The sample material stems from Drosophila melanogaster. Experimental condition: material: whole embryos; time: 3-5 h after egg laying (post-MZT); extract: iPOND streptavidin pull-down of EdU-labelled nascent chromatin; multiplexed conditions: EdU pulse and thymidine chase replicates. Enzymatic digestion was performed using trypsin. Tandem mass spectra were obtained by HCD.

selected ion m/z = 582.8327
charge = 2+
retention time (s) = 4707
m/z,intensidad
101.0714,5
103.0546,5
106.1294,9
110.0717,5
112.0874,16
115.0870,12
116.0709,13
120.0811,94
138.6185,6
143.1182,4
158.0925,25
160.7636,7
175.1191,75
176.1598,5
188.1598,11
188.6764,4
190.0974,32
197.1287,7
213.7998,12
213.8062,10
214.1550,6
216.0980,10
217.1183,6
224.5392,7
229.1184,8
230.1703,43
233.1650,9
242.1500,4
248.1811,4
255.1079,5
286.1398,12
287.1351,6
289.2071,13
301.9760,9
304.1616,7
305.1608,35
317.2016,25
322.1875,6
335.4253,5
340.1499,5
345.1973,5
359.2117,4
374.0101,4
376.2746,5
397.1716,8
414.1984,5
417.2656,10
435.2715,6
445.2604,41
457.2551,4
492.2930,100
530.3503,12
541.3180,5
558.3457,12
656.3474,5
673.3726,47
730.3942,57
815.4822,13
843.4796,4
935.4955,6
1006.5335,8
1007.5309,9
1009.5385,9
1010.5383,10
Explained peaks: 101.07: imm Q | 112.09: imm R-NH3 | 120.08: imm F | 158.09: y1-NH3+ | 175.12: y1+ | 214.16: int QL-CO | 229.12: int LD | 230.17: cleaved tag | 242.15: int QL | 286.14: int LDG | 289.21: a1+ | 304.16: y5++ | 305.16: y2-NH3+ | 317.20: b1+ | 322.19: y2+ | 414.20: int QLDG | 417.27: a2+ | 435.27: y3+ | 445.26: b2+ | 492.29: y4+ | 530.35: a3+ | 541.32: b3-NH3+ | 558.35: b3+ | 656.35: b4-NH3+ | 673.37: b4+ | 730.39: b5+ | 815.48: a6+ | 843.48: b6+
Possible sequences: {"[+229.1629]-SQLDGLFR": "99%"}
PTMs: a TMT 6/10/11-plex tag on the N-terminus
Formula: C49[13C]4H86N13[15N]O15
Theoretical neutral mass: 1163.6502 Da
Intensity explained: 71%
Cleavages seen: 7 of 7
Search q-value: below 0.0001
Observed mass: 1163.651 Da